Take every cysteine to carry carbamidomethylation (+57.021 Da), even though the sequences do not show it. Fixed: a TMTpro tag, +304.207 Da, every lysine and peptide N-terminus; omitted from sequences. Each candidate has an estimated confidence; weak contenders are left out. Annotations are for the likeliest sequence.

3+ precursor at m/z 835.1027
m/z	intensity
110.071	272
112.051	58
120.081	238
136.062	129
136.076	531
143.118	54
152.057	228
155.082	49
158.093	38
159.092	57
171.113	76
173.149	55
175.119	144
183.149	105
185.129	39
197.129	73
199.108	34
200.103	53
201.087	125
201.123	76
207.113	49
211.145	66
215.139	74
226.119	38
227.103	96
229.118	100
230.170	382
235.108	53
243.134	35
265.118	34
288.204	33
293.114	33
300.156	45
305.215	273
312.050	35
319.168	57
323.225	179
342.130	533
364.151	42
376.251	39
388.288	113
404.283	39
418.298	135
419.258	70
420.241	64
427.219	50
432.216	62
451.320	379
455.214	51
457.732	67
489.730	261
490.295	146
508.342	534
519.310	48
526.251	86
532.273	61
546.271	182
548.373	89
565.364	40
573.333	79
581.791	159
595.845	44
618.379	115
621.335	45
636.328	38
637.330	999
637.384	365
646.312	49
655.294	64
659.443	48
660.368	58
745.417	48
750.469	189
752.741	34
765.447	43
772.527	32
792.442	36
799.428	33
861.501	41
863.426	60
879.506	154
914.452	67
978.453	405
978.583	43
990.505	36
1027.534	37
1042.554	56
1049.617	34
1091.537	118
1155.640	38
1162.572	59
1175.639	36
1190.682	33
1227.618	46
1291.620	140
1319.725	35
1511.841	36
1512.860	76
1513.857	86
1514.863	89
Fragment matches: 451.320 = y1; 508.342 = y2; 637.384 = y3; 750.469 = y4; 879.506 = y5; 978.583 = y6; 1049.617 = y7; 419.258 = b1; 490.295 = b2; 637.330 = b3; 863.426 = b5; 978.453 = b6; 1091.537 = b7; 1162.572 = b8; 1291.620 = b9; 861.501 = y5-18; 573.333 = b3-64; 799.428 = b5-64; 914.452 = b6-64; 1027.534 = b7-64; 1227.618 = b9-64; 300.156 = internal DIA; 342.130 = internal PED; 364.151 = internal AEY; 455.214 = internal PEDI; 526.251 = internal PEDIA; 655.294 = internal PEDIAE; 136.076 = Imm-Y; 305.215 = cleaved tag
Proposed peptide: NAM(ox)PEDIAEYAVEIEGK, probability 0.99
PTMs: oxidation on M3
Mass error: +2.1 ppm
Share of listed intensity explained: 50%
Protein: Titin (TTN, Q8WZ42)
Protein positions: 12295-12311
Organism: Homo sapiens

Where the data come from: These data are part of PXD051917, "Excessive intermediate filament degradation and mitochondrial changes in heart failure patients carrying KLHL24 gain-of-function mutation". Sample organism: Homo sapiens. Peptides were generated by digestion with trypsin. Fragmentation: HCD; instrument: Orbitrap Exploris 480.